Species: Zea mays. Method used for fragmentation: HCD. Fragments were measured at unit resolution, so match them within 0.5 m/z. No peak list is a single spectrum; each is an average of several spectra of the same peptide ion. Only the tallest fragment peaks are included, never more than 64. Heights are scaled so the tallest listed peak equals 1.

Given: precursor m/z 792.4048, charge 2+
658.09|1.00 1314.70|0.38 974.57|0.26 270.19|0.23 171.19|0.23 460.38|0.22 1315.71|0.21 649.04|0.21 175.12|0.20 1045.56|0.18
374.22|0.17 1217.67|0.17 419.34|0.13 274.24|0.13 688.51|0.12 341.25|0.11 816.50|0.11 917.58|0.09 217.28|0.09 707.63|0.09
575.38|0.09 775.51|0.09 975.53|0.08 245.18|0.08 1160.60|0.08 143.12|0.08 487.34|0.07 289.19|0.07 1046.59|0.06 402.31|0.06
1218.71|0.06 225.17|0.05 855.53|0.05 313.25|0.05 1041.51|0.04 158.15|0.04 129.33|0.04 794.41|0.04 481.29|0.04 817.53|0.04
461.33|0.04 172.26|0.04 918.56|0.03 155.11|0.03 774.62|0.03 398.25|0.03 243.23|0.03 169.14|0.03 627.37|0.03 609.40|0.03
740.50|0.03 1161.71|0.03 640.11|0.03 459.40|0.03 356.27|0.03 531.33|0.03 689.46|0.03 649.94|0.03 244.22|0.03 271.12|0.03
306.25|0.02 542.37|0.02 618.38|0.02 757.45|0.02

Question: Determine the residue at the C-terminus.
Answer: Arginine (R).

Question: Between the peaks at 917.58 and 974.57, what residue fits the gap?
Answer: Difference 56.99, in line with glycine (G) (residue mass 57.02).

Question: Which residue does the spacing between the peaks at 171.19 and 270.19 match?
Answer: Between the peaks lies a gap of 99.00, matching valine (V), for which the residue mass is 99.07.

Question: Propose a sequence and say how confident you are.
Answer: VAVPGDAGTQLDGEVR 99%

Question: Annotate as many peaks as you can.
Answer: y1 (175.12), y2 (274.24), y4 (460.38), y5 (575.38), y6 (688.51), y7 (816.50), y8 (917.58), y8^2 (459.40), y9 (974.57), y10 (1045.56), y11 (1160.60), y12 (1217.67), y12^2 (609.40), y13 (1314.70), y13^2 (658.09), y14^2 (707.63), b2 (171.19), b3 (270.19), y1-NH3 (158.15), y13-H2O^2 (649.04), a2 (143.12), a9 (740.50), y4 M+1 (461.33), y6 M+1 (689.46), y7 M+1 (817.53), y8 M+1 (918.56), y9 M+1 (975.53), y10 M+1 (1046.59), y11 M+1 (1161.71), y12 M+1 (1218.71), y13 M+1 (1315.71)

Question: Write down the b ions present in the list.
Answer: b2 and b3.

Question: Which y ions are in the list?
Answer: y1, y2, y4, y5, y6, y7, y8, y9, y10, y11, y12, y13 and y14.

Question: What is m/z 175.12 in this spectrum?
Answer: The signal at m/z 175.12 is annotated y1: the last residue (R), charge 1+.